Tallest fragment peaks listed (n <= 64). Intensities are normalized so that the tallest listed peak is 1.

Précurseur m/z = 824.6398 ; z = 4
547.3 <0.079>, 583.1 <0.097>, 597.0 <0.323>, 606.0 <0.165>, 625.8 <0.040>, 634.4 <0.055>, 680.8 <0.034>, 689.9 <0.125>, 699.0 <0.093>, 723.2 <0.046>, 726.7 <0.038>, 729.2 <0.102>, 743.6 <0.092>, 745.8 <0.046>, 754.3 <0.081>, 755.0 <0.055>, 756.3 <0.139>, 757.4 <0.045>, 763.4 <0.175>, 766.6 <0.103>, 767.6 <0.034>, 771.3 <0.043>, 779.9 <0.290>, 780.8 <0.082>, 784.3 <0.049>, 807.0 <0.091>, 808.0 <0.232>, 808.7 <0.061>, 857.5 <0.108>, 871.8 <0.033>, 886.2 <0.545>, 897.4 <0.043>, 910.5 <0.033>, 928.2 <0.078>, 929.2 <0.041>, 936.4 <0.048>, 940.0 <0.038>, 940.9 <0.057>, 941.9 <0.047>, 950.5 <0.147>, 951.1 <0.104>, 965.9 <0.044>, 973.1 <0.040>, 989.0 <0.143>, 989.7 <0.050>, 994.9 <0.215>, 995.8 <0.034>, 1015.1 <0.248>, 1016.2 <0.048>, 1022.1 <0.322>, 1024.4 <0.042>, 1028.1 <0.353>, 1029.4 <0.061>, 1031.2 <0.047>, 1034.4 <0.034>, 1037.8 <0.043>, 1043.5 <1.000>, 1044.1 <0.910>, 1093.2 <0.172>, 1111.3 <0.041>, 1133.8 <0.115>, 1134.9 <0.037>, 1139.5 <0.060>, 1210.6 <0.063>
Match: DVVSSHLDGGGSVGEEGVEDAFELLHEINER
Confidence: 0.90
Other possibilities: n/a
Modified residues: none | Bonds covered: 11 of 30 | Residues the ladder does not order: D1-V2, S4-G11, D20-R31
Peaks accounted for: 606.0 = b13++, 689.9 = b15-H2O++, 699.0 = b15++, 729.2 = y19+++, 743.6 = y12++, 754.3 = b16-H2O++, 763.4 = b16++, 808.0 = y13++, 857.5 = y14++, 886.2 = y15++, 950.5 = y16++, 994.9 = y28+++, 1015.1 = y17++, 1024.4 = b11+, 1028.1 = y29+++, 1043.5 = y18++, 1093.2 = y19++, 1210.6 = b13+

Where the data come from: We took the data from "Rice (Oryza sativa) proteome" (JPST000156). Source species: Oryza sativa. The sample: material: undifferentiated cultured cells; extract: tryptic digest. Proteins were subjected to digestion with trypsin. Acquisition was done on LTQ Orbitrap. Low-resolution MS/MS; allow 0.5 m/z on fragment masses.